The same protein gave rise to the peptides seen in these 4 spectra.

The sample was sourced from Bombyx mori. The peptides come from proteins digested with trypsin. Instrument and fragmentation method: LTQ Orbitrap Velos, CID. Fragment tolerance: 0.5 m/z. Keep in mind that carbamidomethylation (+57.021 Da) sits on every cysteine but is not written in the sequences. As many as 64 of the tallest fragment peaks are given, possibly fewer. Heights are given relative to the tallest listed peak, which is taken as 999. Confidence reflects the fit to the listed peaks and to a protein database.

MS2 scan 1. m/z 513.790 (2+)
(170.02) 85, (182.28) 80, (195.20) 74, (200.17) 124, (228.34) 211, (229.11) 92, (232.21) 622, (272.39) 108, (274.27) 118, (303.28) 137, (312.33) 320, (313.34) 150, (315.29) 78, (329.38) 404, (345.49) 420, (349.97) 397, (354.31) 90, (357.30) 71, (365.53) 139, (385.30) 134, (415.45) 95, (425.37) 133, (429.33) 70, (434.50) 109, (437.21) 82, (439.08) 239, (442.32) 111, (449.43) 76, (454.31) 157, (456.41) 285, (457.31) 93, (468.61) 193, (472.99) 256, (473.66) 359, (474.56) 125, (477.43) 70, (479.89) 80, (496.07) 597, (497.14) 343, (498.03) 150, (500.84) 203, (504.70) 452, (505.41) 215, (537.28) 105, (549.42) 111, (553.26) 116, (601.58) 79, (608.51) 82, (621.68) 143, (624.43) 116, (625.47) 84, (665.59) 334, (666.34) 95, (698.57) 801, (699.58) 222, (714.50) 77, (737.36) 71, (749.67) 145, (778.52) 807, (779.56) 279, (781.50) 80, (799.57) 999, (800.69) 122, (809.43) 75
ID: QVTPQQIGR (confidence 0.99)
Matched peaks: 799.57 [y7] | 698.57 [y6] | 232.21 [y2] | 504.70 [precursor-H2O++] | 345.49 [y3] | 329.38 [b3] | 349.97 [y6++] | 473.66 [y4] | 312.33 [b3-NH3] | 456.41 [y4-NH3] | 699.58 [y6 13C] | 228.34 [b2] | 474.56 [y4 13C] | 200.17 [a2] | 800.69 [y7 13C] | 457.31 [y4-NH3 13C] | 601.58 [y5]

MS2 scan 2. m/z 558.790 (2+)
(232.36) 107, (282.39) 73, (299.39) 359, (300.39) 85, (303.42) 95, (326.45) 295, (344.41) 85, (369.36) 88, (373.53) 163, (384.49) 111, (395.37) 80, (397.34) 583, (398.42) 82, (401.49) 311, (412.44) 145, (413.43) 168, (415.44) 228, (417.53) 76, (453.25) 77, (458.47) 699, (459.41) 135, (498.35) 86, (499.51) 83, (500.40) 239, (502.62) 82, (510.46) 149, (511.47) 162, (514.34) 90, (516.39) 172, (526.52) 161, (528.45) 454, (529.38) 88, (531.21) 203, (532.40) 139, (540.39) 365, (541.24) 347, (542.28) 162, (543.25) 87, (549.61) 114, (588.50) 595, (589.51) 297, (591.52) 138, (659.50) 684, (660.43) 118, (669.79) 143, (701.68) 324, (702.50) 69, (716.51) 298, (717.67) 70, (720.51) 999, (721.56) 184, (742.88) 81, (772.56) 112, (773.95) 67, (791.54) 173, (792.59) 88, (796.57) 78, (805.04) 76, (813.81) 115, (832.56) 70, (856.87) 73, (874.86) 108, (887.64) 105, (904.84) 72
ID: DPLAYVGPER (confidence 0.99)
Matched peaks: 720.51 [y6] | 458.47 [y4] | 659.50 [b6] | 397.34 [b4] | 540.39 [y5-NH3] | 401.49 [y3] | 716.51 [b7] | 326.45 [b3] | 721.56 [y6 13C] | 791.54 [y7] | 459.41 [y4 13C] | 660.43 [b6 13C] | 887.64 [y8-NH3] | 369.36 [a4] | 792.59 [y7 13C] | 398.42 [b4 13C] | 796.57 [b8-NH3] | 717.67 [b7 13C]

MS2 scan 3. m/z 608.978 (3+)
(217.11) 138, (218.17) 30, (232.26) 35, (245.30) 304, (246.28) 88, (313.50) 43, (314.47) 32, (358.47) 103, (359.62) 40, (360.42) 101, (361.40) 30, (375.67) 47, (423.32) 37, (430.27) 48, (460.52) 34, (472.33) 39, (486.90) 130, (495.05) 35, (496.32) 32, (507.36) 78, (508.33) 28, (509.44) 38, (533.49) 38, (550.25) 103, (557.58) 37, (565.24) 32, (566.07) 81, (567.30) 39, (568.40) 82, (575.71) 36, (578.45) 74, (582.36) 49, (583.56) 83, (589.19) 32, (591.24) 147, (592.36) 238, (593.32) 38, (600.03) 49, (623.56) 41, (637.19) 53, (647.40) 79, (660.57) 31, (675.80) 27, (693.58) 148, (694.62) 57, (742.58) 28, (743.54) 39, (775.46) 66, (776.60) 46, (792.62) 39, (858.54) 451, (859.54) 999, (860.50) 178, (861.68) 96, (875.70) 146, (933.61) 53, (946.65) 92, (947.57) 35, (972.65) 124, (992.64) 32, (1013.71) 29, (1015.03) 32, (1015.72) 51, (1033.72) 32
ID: LYQEIEVASVDAFQGR (confidence 0.99)
Matched peaks: 858.54 [b7-NH3] | 693.58 [y6] | 875.70 [b7] | 360.42 [y3] | 946.65 [b8] | 647.40 [b5] | 507.36 [y4] | 578.45 [y5] | 694.62 [y6 13C] | 792.62 [y7] | 947.57 [b8 13C] | 232.26 [y2] | 1033.72 [b9] | 361.40 [y3 13C] | 508.33 [y4 13C]

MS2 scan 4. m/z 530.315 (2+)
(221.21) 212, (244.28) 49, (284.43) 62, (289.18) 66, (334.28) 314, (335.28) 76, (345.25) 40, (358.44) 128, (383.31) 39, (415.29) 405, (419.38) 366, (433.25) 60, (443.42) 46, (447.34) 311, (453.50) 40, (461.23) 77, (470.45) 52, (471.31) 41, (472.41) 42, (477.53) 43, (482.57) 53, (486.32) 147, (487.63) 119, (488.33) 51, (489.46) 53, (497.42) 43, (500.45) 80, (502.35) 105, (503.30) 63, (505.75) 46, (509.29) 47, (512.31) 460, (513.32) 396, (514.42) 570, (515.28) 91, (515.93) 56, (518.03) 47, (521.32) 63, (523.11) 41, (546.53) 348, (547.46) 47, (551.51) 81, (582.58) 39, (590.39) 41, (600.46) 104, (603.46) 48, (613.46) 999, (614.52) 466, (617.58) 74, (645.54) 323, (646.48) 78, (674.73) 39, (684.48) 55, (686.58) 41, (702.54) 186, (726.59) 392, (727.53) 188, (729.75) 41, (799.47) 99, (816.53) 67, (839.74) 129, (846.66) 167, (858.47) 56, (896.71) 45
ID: YGLIVVGNPK (confidence 0.99)
Matched peaks: 613.46 [y6] | 514.42 [y5] | 614.52 [y6 13C] | 415.29 [y4] | 726.59 [y7] | 419.38 [a4] | 546.53 [b5] | 645.54 [b6] | 334.28 [b3] | 447.34 [b4] | 221.21 [b2] | 727.53 [y7 13C] | 702.54 [b7] | 839.74 [y8] | 358.44 [y3] | 799.47 [b8-NH3] | 515.28 [y5 13C] | 646.48 [b6 13C] | 816.53 [b8] | 684.48 [b7-H2O] | 244.28 [y2] | 547.46 [b5 13C] | 896.71 [y9] | 497.42 [y5-NH3]

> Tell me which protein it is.
DNA helicase (101738312, A0A8R2AKE5).

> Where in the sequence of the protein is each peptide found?
QVTPQQIGR (236-244), LYQEIEVASVDAFQGR (798-813), YGLIVVGNPK (849-858), DPLAYVGPER (936-945).

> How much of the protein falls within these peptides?
45 of the 1032 residues, or 4%.